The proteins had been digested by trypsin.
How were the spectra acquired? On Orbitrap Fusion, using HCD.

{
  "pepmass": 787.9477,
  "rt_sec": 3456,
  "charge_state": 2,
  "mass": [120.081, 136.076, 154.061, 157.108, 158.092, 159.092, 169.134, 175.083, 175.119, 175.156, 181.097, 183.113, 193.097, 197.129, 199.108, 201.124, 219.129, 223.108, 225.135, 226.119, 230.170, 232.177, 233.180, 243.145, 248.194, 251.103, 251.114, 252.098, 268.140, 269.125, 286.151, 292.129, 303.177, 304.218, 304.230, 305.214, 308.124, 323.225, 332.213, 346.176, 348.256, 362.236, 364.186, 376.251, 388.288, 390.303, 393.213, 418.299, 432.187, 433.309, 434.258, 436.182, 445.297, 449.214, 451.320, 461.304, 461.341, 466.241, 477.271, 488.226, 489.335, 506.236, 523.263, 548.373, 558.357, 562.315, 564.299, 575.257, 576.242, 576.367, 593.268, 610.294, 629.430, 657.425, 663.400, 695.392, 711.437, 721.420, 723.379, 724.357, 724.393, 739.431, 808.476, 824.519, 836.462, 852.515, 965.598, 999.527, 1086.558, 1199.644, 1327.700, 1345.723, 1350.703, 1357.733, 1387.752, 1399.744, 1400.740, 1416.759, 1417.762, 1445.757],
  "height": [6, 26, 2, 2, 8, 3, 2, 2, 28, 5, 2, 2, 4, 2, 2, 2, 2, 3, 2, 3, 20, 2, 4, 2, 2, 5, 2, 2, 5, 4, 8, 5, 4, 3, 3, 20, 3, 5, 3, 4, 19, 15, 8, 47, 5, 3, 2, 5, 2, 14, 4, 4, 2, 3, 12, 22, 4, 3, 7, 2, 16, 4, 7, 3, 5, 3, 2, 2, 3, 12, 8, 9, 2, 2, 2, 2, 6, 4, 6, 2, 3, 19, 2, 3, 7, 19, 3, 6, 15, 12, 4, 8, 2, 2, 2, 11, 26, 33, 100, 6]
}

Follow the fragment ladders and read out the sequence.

Precursor (2+) at m/z 787.9477: neutral mass 1573.881 Da.

Stepping through the y ions from the C-terminus, beginning from water plus a proton (19.018):
y1 175.119: +156.101 = R
y2 303.177: +128.058 = Q
y3 466.241: +163.064 = Y
y4 523.263: +57.022 = G
y5 610.294: +87.031 = S
y6 723.379: +113.085 = L/I
y7 836.462: +113.083 = L/I
y8 999.527: +163.065 = Y
y9 1086.558: +87.031 = S
y10 1199.644: +113.086 = L/I
Mass difference, last y ion to MH+: 375.24 = A with the terminal +304.21

b ladder (N-terminus first), start = proton (1.007):
b1 376.251: +375.244 = A with the terminal +304.21
b2 489.335: +113.084 = L/I
b3 576.367: +87.032 = S
b4 739.431: +163.064 = Y
b5 852.515: +113.084 = L/I
b6 965.598: +113.083 = L/I

The spectrum is assigned to [+304.2071]-AISYLISGYQR, calculated mass 1573.879 Da. The masses do not tell L from I, so that choice is not read from the ladders.

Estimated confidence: very strong
Identified fragments:
Y immonium	136.08
y(1)-H2O	157.11
y(1)-NH3	158.09
y(1)	175.12
y(2)-NH3	286.15
y(2)	303.18
cleaved tag	305.21
int(SGY)	308.12
int(ISY-H2O)	346.18
a(1)	348.26
int(ISY)	364.19
b(1)	376.25
int(SGYQ)	436.18
y(3)-NH3	449.21
a(2)	461.34
y(3)	466.24
int(ISYL)	477.27
b(2)	489.34
y(4)-NH3	506.24
y(4)	523.26
a(3)	548.37
b(3)-H2O	558.36
b(3)	576.37
y(5)-NH3	593.27
y(5)	610.29
a(4)	711.44
b(4)-H2O	721.42
y(6)	723.38
b(4)	739.43
a(5)	824.52
y(7)	836.46
b(5)	852.52
b(6)	965.60
y(8)	999.53
y(9)	1086.56
y(10)	1199.64